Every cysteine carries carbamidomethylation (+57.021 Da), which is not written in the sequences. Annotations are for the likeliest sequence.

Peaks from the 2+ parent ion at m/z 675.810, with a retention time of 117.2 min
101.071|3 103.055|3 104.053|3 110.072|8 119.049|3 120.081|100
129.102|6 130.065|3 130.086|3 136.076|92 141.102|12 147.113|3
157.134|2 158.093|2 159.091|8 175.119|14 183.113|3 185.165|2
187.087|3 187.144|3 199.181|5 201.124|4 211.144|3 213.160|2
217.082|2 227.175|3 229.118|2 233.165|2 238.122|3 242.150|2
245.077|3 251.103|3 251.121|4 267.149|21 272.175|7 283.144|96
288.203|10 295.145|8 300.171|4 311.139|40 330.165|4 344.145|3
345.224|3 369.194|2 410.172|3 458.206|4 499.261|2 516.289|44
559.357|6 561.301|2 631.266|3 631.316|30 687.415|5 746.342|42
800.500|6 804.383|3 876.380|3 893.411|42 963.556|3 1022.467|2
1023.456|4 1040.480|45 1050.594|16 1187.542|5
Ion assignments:
175.12  y1
288.20  y2
345.22  y3
516.29  y5
631.32  y6
746.34  y7
893.41  y8
1040.48  y9
1187.54  y10
311.14  b2
458.21  b3
158.09  y1-NH3
499.26  y5-NH3
876.38  y8-NH3
1022.47  y9-H2O
1023.46  y9-NH3
283.14  a2
267.15  internal FF-CO
295.15  internal FF
410.17  internal FFD
120.08  imm F
136.08  imm Y
Candidate peptides:
  YFFFDDGNGLR | confident, 99%
Calculated monoisotopic mass: 1349.6041 Da
Cleavages seen: 9 of 10
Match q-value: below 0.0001
Source protein: Signal peptidase complex subunit 3 (spcs3, A0A8C4EYU1)
Species: Dicentrarchus labrax
Neutral mass: 1349.605 Da
Order taken from the database: G7-N8

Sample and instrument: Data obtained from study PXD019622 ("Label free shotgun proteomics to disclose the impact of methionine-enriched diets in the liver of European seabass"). The sample derives from Dicentrarchus labrax. Experimental condition: material: liver; time: 85 days of feeding. Proteins were subjected to digestion with trypsin. Spectra from Q Exactive.